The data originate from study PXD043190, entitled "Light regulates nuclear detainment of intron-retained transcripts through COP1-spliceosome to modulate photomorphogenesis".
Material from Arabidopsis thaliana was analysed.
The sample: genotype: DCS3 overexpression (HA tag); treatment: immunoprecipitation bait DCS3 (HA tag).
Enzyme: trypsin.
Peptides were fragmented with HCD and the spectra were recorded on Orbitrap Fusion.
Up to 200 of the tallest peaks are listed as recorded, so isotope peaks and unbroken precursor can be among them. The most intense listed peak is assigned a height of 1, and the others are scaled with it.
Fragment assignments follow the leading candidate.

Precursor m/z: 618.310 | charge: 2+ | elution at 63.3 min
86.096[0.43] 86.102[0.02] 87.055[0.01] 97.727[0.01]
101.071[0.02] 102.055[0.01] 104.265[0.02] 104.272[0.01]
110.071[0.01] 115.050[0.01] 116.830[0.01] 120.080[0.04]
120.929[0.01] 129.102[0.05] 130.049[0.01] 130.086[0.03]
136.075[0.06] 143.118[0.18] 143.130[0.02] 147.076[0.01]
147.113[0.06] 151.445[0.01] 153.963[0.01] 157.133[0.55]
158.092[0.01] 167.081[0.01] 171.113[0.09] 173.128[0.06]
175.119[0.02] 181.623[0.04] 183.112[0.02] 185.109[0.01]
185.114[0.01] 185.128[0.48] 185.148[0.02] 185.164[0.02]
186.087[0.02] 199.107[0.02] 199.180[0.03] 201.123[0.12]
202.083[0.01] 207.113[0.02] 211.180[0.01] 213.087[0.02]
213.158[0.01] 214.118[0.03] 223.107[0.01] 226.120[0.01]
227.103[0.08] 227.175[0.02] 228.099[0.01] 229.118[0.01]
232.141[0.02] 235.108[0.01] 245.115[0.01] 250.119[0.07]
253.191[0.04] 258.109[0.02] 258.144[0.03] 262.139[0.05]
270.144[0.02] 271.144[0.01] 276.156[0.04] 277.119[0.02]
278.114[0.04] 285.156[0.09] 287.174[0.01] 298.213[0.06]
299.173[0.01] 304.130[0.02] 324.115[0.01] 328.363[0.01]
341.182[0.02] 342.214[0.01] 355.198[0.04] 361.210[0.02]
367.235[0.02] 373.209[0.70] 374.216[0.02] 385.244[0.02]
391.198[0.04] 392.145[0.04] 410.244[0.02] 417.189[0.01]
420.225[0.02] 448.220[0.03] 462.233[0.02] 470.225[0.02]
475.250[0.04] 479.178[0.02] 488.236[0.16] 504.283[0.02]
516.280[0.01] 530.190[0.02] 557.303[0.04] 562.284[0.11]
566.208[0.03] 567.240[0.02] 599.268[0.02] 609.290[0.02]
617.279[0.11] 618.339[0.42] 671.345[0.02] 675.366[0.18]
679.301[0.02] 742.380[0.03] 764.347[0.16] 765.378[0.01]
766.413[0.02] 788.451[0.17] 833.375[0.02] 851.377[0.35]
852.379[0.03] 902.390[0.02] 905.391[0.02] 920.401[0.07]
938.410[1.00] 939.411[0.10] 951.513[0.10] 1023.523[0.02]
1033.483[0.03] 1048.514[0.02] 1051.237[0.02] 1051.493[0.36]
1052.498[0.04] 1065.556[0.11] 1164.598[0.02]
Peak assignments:
  147.113 y(1)
  276.156 y(2)
  373.209 y(3)
  488.236 y(4)
  764.347 y(6)
  851.377 y(7)
  938.410 y(8)
  1051.493 y(9)
  185.128 b(2)
  298.213 b(3)
  385.244 b(4)
  129.102 y(1)-H2O
  130.086 y(1)-NH3
  258.144 y(2)-H2O
  355.198 y(3)-H2O
  470.225 y(4)-H2O
  599.268 y(5)-H2O
  833.375 y(7)-H2O
  417.189 y(7)-H2O++
  920.401 y(8)-H2O
  1033.483 y(9)-H2O
  367.235 b(4)-H2O
  157.133 a(2)
  173.128 int(IS-CO)
  183.112 int(IS-H2O)
  199.107 int(PE-CO)
  199.180 int(LI-CO)
  201.123 int(IS)
  207.113 int(SF-CO)
  213.087 int(DP)
  227.103 int(PE)
  227.175 int(LI)
  235.108 int(SF)
  277.119 int(FE)
  392.145 int(FED)
  479.178 int(SFED)
  86.096 imm L/I
  102.055 imm E
  120.080 imm F
  852.379 y(7) isotope
  939.411 y(8) isotope
  1052.498 y(9) isotope
Peptide call: ALISSFEDPEK 0.99
Modified residues: none
Molecular formula: C55H86N12O20
Monoisotopic mass: 1234.6081 Da
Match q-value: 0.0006
Observed mass: 1234.605 Da
Order not shown by the fragments: A1-L2, F6-E7